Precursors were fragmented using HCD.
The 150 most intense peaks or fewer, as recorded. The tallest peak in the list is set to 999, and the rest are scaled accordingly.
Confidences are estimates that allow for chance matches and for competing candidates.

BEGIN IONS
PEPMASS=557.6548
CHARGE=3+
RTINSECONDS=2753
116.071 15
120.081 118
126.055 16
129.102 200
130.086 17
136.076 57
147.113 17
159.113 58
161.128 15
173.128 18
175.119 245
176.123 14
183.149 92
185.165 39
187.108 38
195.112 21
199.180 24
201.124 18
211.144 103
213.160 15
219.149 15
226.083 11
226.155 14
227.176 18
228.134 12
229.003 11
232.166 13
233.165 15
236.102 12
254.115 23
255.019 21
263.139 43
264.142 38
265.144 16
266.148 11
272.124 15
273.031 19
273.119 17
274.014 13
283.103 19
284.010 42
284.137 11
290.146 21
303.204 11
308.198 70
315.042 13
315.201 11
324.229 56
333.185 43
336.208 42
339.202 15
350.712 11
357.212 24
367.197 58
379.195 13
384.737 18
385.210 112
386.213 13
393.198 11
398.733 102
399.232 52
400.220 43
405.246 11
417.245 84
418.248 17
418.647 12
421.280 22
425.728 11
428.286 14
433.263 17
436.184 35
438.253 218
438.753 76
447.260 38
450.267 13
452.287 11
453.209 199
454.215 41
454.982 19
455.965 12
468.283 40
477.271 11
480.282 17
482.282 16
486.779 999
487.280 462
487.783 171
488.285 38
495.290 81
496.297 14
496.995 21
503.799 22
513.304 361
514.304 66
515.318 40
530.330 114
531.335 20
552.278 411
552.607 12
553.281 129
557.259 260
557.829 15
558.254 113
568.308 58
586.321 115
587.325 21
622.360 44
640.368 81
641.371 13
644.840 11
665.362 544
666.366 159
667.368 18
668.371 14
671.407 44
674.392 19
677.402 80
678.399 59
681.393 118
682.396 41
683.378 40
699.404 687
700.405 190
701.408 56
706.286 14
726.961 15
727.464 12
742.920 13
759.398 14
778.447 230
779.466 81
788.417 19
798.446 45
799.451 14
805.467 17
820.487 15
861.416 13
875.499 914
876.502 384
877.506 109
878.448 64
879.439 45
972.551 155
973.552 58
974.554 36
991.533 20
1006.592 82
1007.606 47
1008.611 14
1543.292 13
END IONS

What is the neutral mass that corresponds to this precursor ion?
Evaluating 3 × (m/z − 1.00728) gives 1669.943 Da.

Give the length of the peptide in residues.
15 residues.

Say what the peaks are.
y1 +R at 175.119; y2 +D at 290.146; y3 +Y at 453.209; y4 +V at 552.278; y5 +I at 665.362; y5^2 at 333.185; y6 +L at 778.447; y7 +P at 875.499; y7^2 at 438.253; y8 +P at 972.551; y8^2 at 486.779; b2 +SV at 187.108; b3 +K at 315.201; b6 +PSS at 586.321; b7 +L at 699.404; b8^2 +P at 398.733; b9^2 +P at 447.260; b10 +L at 1006.592; b10^2 at 503.799; y2-17 at 273.119; y3-17 at 436.184; b6-18 at 568.308; b7-18 at 681.393; b10-17^2 at 495.290; a2 at 159.113; a7 at 671.407; internal SL-28 at 173.128; internal LP-28 at 183.149; internal IV-28 at 185.165; internal PP at 195.112; internal LI-28 at 199.180; internal SL at 201.124; internal LP at 211.144; internal IV at 213.160; internal KP at 226.155; internal LI at 227.176; internal PSS-18 at 254.115; internal VY at 263.139; internal PSS at 272.124; internal LPP at 308.198; internal PLI at 324.229; internal PSSL at 385.210; internal KPSS at 400.220; internal LPPL at 421.280; immonium Y at 136.076; y1 isotope at 176.123; internal PSSL isotope at 386.213; b8^2 isotope at 399.232; y7^2 isotope at 438.753; y3 isotope at 454.215; y8^2 isotope at 487.280; y8^2 2nd isotope at 487.783; y8^2 3rd isotope at 488.285; y4 isotope at 553.281; b6 isotope at 587.325; y5 isotope at 666.366; y5 2nd isotope at 667.368; y5 3rd isotope at 668.371; b7-18 isotope at 682.396; b7 isotope at 700.405; b7 2nd isotope at 701.408; y7 isotope at 876.502; y7 2nd isotope at 877.506; y8 isotope at 973.552; y8 2nd isotope at 974.554

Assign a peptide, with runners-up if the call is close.
SVKPSSLPPLIVYDR, very high

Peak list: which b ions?
b2, b3, b6, b7, b8, b9 and b10.

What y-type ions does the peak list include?
y1, y2, y3, y4, y5, y6, y7 and y8.